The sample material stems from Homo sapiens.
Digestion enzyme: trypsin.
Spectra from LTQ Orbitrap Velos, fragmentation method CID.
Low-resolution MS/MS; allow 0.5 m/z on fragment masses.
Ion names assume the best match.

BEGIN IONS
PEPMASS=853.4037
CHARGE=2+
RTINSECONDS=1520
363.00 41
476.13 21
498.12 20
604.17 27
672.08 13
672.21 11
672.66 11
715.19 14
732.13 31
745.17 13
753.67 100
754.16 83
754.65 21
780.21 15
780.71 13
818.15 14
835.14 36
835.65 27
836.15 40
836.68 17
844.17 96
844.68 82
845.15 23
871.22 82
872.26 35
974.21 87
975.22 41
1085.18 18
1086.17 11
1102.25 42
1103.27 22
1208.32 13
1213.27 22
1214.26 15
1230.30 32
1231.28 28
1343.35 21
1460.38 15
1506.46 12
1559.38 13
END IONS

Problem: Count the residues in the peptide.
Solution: Number of residues: 14.

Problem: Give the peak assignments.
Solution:
ion	m/z
b3	363.00
b4	476.13
y4	498.12
b5	604.17
y11 2+	672.08
b6-NH3	715.19
b6	732.13
y12 2+	753.67
b13 2+	780.21
b7-NH3	818.15
b7	835.14
precursor-H2O 2+	844.17
y7	871.22
y7 isotope	872.26
y8	974.21
y8 isotope	975.22
y9-NH3	1085.18
y9-NH3 isotope	1086.17
y9	1102.25
y9 isotope	1103.27
b10	1208.32
y10-NH3	1213.27
y10-NH3 isotope	1214.26
y10	1230.30
y10 isotope	1231.28
y11	1343.35
b12	1460.38
y12	1506.46
b13	1559.38

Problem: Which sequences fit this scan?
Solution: AQYLQQCPFEDHVK [almost certain]

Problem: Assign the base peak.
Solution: m/z 753.67 is y12 2+: the last 12 residues (YLQQCPFEDHVK), charge 2+.

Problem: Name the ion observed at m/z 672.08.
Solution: m/z 672.08 is due to y11 2+, that is, the last 11 residues (LQQCPFEDHVK), charge 2+.

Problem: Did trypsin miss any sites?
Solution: None were missed.